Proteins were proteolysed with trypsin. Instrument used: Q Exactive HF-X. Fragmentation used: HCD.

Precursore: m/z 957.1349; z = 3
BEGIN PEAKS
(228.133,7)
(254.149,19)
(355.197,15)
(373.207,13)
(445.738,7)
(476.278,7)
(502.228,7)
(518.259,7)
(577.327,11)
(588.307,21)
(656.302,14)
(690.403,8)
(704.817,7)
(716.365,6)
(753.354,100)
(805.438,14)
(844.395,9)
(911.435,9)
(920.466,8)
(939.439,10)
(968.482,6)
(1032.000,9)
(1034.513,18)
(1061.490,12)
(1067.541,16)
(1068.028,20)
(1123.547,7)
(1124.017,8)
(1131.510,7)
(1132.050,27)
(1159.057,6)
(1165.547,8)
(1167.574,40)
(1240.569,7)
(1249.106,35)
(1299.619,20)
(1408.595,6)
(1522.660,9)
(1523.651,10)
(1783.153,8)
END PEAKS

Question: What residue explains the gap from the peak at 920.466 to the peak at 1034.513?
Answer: It works out to 114.047, which fits asparagine (N) (residue mass 114.043).

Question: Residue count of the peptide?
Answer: It contains 26 residues.

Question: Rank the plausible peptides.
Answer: ASLTYAEAQLRIDSANMNDDITTSLR, probability 0.99

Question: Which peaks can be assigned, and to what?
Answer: 1167.574 [y21++], 1249.106 [y22++], 1132.050 [y20++], 1299.619 [y23++], 254.149 [b3-H2O], 1034.513 [y9], 1067.541 [y19++], 355.197 [b4-H2O], 805.438 [y7], 373.207 [b4], 577.327 [y5], 911.435 [y16++], 1032.000 [y18++], 690.403 [y6], 920.466 [y8], 1165.547 [y10], 518.259 [b5-H2O], 476.278 [y4], 1123.547 [y20-NH3++], 1240.569 [y22-NH3++], 1159.057 [y21-NH3++]

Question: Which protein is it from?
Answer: Exosome complex exonuclease RRP44 (DIS3, Q9Y2L1), residues 586 to 611.